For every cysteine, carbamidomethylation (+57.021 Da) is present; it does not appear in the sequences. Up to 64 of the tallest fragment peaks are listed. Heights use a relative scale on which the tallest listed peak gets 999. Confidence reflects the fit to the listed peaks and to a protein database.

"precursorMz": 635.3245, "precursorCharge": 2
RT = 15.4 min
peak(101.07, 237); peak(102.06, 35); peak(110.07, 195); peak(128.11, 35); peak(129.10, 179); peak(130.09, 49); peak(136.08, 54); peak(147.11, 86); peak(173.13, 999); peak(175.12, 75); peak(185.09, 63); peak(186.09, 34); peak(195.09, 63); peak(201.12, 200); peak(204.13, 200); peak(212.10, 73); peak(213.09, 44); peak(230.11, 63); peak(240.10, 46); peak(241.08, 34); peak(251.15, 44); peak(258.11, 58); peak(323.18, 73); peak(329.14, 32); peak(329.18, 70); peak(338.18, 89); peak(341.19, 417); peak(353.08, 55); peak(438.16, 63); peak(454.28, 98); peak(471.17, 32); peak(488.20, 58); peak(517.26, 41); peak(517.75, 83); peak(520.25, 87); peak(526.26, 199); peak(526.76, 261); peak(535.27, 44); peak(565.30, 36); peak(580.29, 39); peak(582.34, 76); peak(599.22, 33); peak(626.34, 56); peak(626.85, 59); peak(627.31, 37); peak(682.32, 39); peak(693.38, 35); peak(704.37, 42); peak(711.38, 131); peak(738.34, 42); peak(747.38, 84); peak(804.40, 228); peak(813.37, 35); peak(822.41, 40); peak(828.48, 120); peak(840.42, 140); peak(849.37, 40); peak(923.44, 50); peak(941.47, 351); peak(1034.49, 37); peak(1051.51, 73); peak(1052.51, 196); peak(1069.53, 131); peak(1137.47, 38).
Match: SIQTEEQIHGK
Certainty: almost certain, 99%
Runners-up: none in contention
PTMs: none | Precursor error: -1.3 ppm | Intensity explained: 72% | Source protein: Semenogelin-2 (SEMG2, Q02383) | Observed mass: 1268.634 Da | Peptide ends: one end was not made by the enzyme | Stretches of unproven order: S1-I2
Assignments:
- 173.13: a2
- 341.19: y3
- 941.47: y8
- 526.76: y9-NH3++
- 101.07: Imm-Q
- 201.12: b2
- 204.13: y2
- 526.26: y9-H2O++
- 1052.51: y9-NH3
- 110.07: Imm-H
- 129.10: y1-H2O
- 840.42: y7
- 711.38: y6
- 1069.53: y9
- 454.28: y4
- 147.11: y1
- 582.34: y5
- 212.10: internal-QT-H2O
- 323.18: y3-H2O
- 1051.51: y9-H2O
- 329.18: b3
- 230.11: internal-QT
- 488.20: internal-QTEE
- 258.11: internal-EQ
- 130.09: y1-NH3
- 240.10: internal-EQ-H2O
- 251.15: internal-IH
- 535.27: y9++
- 822.41: y7-H2O
- 565.30: y5-NH3
- 102.06: Imm-E

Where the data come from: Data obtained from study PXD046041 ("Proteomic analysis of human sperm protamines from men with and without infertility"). The sample was obtained from Homo sapiens. Sample conditions: material: sperm; extract: acid-extracted protamines, gel bands of protamine 1 and 2. Proteins were subjected to digestion with trypsin. Run on Orbitrap Fusion Lumos.